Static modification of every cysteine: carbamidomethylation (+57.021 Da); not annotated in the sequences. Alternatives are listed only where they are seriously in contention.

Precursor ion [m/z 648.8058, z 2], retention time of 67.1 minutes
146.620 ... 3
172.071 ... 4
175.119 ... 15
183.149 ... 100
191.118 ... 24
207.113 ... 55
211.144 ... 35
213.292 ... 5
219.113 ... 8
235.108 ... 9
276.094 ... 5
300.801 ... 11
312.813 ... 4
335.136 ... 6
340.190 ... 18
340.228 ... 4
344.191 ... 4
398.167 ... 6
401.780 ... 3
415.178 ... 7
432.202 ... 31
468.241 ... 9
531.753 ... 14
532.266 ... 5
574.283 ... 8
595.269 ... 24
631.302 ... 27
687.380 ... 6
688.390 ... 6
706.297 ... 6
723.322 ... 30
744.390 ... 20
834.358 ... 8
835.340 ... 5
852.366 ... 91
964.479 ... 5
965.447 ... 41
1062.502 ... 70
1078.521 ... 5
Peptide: AYPIEQYPCR (confident)
Mods: only the fixed ones
Matched intensity: 76%
Observed mass: 1295.597 Da
Residues whose order the peaks leave open: A1-Y2, P8-C9
Fragment ions:
| m/z | ion |
|---|---|
| 175.119 | y1 |
| 183.149 | int. PI-CO |
| 207.113 | a2 |
| 211.144 | int. PI |
| 235.108 | b2 |
| 415.178 | y3-NH3 |
| 432.202 | y3 |
| 468.241 | int. PIEQ |
| 531.753 | y8(2+) |
| 574.283 | b5 |
| 595.269 | y4 |
| 706.297 | y5-NH3 |
| 723.322 | y5 |
| 834.358 | y6-H2O |
| 835.340 | y6-NH3 |
| 852.366 | y6 |
| 965.447 | y7 |
| 1062.502 | y8 |

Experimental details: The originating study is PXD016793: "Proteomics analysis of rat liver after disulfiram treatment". Species sampled: Rattus norvegicus. The proteins had been digested by trypsin. Fragment spectra were generated by HCD and measured on Q Exactive.